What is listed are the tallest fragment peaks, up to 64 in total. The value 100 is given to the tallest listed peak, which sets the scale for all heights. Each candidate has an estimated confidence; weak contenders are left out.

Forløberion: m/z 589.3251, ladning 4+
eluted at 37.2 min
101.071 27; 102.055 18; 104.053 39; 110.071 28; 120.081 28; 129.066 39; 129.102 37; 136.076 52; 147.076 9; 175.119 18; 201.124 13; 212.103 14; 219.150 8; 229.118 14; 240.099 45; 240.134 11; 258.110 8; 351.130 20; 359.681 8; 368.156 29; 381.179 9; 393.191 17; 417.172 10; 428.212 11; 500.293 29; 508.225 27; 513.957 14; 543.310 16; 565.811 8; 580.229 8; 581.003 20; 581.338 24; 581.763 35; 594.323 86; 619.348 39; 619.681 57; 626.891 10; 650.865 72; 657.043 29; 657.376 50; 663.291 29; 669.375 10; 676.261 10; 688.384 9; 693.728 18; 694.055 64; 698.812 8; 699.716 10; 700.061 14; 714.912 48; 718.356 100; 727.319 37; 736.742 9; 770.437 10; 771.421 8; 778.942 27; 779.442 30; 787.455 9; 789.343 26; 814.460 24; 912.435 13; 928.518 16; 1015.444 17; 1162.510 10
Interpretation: EQQLDLAQKIGMPVEVIMRR [0.99]
Modified residues: none
Error: +4.4 ppm
Bond coverage: 12 of 19
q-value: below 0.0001
Organism: Akkermansia muciniphila
Order not shown by the fragments: E1-Q2, P13-R19
Interpreted peaks:
175.119: y1 +R
500.293: y8 2+
565.811: y9 2+ +M
594.323: y10 2+ +G
650.865: y11 2+ +I
714.912: y12 2+ +K
778.942: y13 2+ +Q
814.460: y14 2+ +A
543.310: y14 3+
581.003: y15 3+ +L
928.518: y16 2+ +D
619.348: y16 3+
657.043: y17 3+ +L
258.110: b2 +EQ
240.099: b2-H2O
368.156: b3-H2O
102.055: a1
201.124: int(LD-CO)
229.118: int(LD)
428.212: int(DLAQ)
101.071: imm(Q)
104.053: imm(M)
581.338: y15 3+ 13C
619.681: y16 3+ 13C
657.376: y17 3+ 13C
779.442: y13 2+ 13C

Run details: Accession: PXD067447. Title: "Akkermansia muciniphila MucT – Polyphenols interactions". The sample derives from Akkermansia muciniphila ATCC BAA-835. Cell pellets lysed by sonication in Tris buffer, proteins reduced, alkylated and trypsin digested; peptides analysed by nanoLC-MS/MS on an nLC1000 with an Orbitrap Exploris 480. Proteins were subjected to digestion with trypsin. Instrument: Orbitrap Exploris 480 (fragmentation by HCD).